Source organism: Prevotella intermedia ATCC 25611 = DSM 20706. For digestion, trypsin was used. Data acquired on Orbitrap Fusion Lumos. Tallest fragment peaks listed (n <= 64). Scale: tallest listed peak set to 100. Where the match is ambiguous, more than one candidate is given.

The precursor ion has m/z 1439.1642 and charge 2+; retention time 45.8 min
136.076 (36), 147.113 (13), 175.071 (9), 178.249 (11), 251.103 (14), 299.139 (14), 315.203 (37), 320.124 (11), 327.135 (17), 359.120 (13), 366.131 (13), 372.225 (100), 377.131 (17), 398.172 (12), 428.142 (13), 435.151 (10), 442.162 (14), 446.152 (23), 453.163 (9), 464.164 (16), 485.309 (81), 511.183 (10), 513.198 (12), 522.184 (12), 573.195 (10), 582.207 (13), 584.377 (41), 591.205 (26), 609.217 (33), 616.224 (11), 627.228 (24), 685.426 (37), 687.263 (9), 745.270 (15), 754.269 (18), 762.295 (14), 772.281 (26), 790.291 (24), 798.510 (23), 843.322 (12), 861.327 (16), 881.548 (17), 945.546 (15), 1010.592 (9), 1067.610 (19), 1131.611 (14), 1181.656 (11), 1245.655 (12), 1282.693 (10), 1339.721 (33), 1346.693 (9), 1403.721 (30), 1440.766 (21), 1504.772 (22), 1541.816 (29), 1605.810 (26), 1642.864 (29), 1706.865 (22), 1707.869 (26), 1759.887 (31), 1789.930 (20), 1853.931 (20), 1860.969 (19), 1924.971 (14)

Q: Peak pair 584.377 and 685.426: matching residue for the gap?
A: They sit 101.049 apart, and that matches threonine (T) (residue mass 101.048).

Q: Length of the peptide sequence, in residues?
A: Peptide length = 27 residues.

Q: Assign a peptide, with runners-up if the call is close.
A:
* YSSSSDYYAFTTTGTNGEM[+15.9949]LTVLGPAK, confident

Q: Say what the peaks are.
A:
ion	m/z
y4	372.225
y5	485.309
y6	584.377
y7	685.426
y3	315.203
immonium Y	136.076
b6-H2O	609.217
y14-CH4SO	1339.721
y14	1403.721
y17-CH4SO	1642.864
y16-CH4SO	1541.816
y17 13C	1707.869
y16	1605.810
b7-H2O	772.281
b7	790.291
b6	627.228
y8	798.510
y15	1504.772
y17	1706.865
y15-CH4SO	1440.766
y18-CH4SO	1789.930
y18	1853.931
y19-CH4SO	1860.969
y11-CH4SO	1067.610
internal YY	327.135
internal SSSD	377.131
y9-CH4SO	881.548
y9	945.546
y19	1924.971
internal YY-CO	299.139
b2	251.103
internal DYY	442.162
y11	1131.611
a7	762.295
internal SDY	366.131
y1	147.113
internal DYYA	513.198
y12	1245.655
internal YYA	398.172
b3-H2O	320.124
y12-CH4SO	1181.656
internal SSDY	453.163
internal SS	175.071
y13	1346.693
y10-CH4SO	1010.592

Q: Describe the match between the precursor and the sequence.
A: From the calculated m/z, 1439.1604, an error of +2.6 ppm follows.

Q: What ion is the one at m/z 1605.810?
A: The peak at m/z 1605.810 belongs to y16, i.e. the last 16 residues (TTGTNGEMLTVLGPAK), charge 1+.